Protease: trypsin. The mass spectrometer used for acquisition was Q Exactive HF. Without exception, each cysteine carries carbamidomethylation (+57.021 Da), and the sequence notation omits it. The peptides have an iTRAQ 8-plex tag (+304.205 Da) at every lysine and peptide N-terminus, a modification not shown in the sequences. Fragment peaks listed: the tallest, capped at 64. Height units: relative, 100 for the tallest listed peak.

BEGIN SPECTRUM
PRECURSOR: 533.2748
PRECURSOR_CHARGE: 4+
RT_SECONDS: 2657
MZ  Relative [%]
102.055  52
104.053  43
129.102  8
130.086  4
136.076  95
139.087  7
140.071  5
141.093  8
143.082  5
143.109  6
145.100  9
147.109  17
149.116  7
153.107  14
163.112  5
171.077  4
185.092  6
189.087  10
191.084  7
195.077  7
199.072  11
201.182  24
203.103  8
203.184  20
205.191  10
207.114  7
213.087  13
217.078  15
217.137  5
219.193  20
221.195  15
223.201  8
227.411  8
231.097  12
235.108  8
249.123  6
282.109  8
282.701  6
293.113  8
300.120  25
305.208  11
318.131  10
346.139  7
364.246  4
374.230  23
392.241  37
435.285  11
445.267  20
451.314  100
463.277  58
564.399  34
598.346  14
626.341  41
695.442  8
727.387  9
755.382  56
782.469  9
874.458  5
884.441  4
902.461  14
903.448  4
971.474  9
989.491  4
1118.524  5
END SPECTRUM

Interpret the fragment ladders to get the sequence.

Neutral mass 2129.070 Da (precursor m/z 533.2748, 4+).

y series, read from the C-terminus, starting from water plus a proton (19.018):
y1 451.314: +432.296 = K(+304.21)
y2 564.399: +113.085 = L/I
y3 695.442: +131.043 = M
y4 782.469: +87.027 = S
From the end of the y ladder to the whole peptide (MH+): 1347.61 = residues left unassigned

b series, read from the N-terminus, starting from a proton (1.007):
b1 392.241: +391.234 = S with the terminal +304.21
b2 463.277: +71.036 = A
b3 626.341: +163.064 = Y
b4 755.382: +129.041 = E
b5 902.461: +147.079 = F
b6 989.491: +87.030 = S
b7 1118.524: +129.033 = E

Between the cleavages of b 1118.524 and y 782.469, by the precursor mass: 230.09 = possibly E + T, or M + V (order not shown)

These singly charged ions give only part of the sequence: SAYEFSE[gap 230.09]SMLK. Read L as L or I.

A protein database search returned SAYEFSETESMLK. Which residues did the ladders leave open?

- TE: calculated 230.090, observed 230.09
The whole peptide comes to 2129.081 Da, against 2129.070 measured.

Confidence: confident, 99%
Peak assignments:
- 102.055: immonium E
- 104.053: immonium M
- 136.076: immonium Y
- 203.103: internal ET-CO
- 213.087: internal ET-H2O
- 231.097: internal ET
- 235.108: internal AY
- 282.701: y2++
- 293.113: internal YE
- 305.208: whole tag
- 364.246: a1
- 392.241: b1
- 435.285: a2
- 445.267: b2-H2O
- 451.314: y1
- 463.277: b2
- 564.399: y2
- 598.346: a3
- 626.341: b3
- 695.442: y3
- 727.387: a4
- 755.382: b4
- 782.469: y4
- 874.458: a5
- 884.441: b5-H2O
- 902.461: b5
- 971.474: b6-H2O
- 989.491: b6
- 1118.524: b7